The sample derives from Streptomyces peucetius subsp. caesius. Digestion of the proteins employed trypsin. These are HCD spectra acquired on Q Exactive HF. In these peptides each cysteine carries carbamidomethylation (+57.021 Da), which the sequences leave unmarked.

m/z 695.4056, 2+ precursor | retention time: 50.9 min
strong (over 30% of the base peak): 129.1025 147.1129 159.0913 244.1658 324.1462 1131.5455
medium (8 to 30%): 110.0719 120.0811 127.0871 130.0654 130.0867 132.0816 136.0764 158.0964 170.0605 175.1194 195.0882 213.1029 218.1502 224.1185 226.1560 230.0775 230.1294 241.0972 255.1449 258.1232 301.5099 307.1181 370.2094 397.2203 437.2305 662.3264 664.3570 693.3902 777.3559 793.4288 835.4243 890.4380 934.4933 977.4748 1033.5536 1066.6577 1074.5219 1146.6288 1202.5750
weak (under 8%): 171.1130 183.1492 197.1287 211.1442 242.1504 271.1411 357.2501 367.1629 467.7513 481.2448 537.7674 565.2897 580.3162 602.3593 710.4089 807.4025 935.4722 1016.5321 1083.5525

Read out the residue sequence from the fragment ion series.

Precursor neutral mass is 1388.797 Da (m/z 695.4056, charge state 2+).

y series, reading in from the C-terminus, initial value water plus a proton (19.018):
y1 147.1129: +128.0951 = K
y2 244.1658: +97.0529 = P
y3 357.2501: +113.0843 = L/I
y? 1066.6577: +709.4076 = a stretch of undetermined residues
Remaining mass between the last y ion and MH+: 323.15 = perhaps H + W (order unknown)

Here is the b series, read from the N-terminus and starting from a proton (1.007):
b2 324.1462: +323.1389 = perhaps H + W (order unknown)
b3 437.2305: +113.0843 = L/I
b4 565.2897: +128.0592 = Q
b5 664.3570: +99.0673 = V
b7 835.4243: +171.0673 = perhaps G + N (order unknown)
b8 934.4933: +99.0690 = V
b9 1033.5536: +99.0603 = V
b10 1146.6288: +113.0752 = L/I
MH+ minus water minus the last b ion: 225.16 = perhaps K + P (order unknown)

Reading, N- to C-terminus: {323.1389}LQV{171.0673}VVLPK (unresolved stretches are given as masses). L stands for leucine or isoleucine, which have the same mass.

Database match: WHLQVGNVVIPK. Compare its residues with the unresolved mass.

WH accounts for the 323.1389 gap (calc. 323.138).
GN accounts for the 171.0673 gap (calc. 171.064).
The whole peptide comes to 1388.793 Da, against 1388.797 measured.

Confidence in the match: 99%
Peak identities:
ion	m/z
imm(H)	110.0719
y1-H2O	129.1025
y1-NH3	130.0867
y1	147.1129
imm(W)	159.0913
y2-H2O	226.1560
y2	244.1658
int VGN	271.1411
b2	324.1462
y3	357.2501
int VGNV	370.2094
b3	437.2305
b8(2+)	467.7513
b4	565.2897
y11(2+)	602.3593
b5	664.3570
b7	835.4243
b8	934.4933
b9-NH3	1016.5321
b9	1033.5536
y10	1066.6577
b10	1146.6288